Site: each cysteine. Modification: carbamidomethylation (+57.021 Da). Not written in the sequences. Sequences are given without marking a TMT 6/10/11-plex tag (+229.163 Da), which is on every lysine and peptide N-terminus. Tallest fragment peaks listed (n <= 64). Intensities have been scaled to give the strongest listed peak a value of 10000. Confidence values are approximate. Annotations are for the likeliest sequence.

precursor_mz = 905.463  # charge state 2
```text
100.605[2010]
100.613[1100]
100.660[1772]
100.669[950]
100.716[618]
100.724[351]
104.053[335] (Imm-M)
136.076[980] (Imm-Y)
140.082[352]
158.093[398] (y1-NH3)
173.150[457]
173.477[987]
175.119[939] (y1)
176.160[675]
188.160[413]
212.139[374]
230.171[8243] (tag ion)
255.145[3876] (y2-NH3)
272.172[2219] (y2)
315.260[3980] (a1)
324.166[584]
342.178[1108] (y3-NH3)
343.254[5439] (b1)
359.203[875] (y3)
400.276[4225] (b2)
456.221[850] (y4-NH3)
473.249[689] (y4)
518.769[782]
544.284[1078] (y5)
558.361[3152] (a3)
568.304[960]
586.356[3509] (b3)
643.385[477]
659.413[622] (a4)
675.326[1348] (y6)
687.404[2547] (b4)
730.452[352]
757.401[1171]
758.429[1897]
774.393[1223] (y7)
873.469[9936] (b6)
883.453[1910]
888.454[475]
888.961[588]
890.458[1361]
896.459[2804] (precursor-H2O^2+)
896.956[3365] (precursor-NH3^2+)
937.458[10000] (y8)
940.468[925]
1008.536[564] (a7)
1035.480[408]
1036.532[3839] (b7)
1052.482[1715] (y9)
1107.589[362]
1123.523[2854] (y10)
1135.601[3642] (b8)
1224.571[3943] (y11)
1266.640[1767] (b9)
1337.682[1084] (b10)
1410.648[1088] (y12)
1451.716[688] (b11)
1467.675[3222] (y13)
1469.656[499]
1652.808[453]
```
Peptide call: LGWTADYVMANSPR
Conf.: confident
Modifications: only the fixed ones; Elemental formula: C78[13C]4H125N20[15N]O23S; Matched intensity: 81%; Cleavages seen: 13 of 13; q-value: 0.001; Protein: Pherophorin domain-containing protein (CHLRE_09g396100v5, A0A2K3DD77); Protein positions: 121-134; Protein's organism: Chlamydomonas reinhardtii; Measured neutral mass: 1808.911 Da; Order not fixed by the main ion series: none

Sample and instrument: The specimen is from Chlamydomonas reinhardtii. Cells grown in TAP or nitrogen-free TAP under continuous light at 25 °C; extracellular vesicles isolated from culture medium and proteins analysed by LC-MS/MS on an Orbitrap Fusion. Recorded for this sample: material: extracellular vesicles from culture medium. The proteins had been digested by trypsin. The instrument in this experiment was Orbitrap Fusion; ions were fragmented by HCD.